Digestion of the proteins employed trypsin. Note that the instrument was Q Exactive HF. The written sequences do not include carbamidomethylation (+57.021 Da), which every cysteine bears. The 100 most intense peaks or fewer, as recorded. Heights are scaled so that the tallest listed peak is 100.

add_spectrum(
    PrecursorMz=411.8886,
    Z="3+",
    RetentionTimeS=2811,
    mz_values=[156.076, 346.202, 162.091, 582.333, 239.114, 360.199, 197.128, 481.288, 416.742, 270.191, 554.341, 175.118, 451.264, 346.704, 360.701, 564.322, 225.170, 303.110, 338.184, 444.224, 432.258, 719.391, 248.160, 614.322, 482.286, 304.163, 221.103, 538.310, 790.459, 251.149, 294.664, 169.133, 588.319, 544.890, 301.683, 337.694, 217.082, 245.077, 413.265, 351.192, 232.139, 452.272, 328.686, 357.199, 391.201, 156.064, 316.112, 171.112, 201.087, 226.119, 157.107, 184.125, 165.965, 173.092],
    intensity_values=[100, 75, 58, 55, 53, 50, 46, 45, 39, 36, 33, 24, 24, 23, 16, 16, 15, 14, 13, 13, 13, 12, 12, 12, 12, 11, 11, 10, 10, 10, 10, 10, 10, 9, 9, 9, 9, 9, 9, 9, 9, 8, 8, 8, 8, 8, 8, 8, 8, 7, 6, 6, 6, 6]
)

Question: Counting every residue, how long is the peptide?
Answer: Number of residues: 10.

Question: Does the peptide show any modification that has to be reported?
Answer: Yes, namely oxidation on M9.

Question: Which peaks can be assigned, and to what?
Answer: 156.08 is y1, 175.12 is b3-H2O++, 184.13 is b3++, 232.14 is b4-H2O++, 239.11 is y2-CH4SO, 251.15 is int(HL), 270.19 is b2, 303.11 is y2, 351.19 is b6-H2O++, 360.20 is b6++, 360.70 is b6++ M+1, 416.74 is b7++, 451.26 is y4-CH4SO, 481.29 is b4, 482.29 is b4 M+1, 554.34 is a5, 564.32 is b5-H2O, 582.33 is b5, 588.32 is y5-CH4SO, 719.39 is b6

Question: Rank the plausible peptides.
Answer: RLPNTHLVM[+15.9949]H
Conf.: high

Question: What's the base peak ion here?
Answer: m/z 156.076 = y1; the last residue (H), charge 1+.

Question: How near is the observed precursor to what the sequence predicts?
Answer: The error is -0.7 ppm, given a calculated m/z of 411.8889.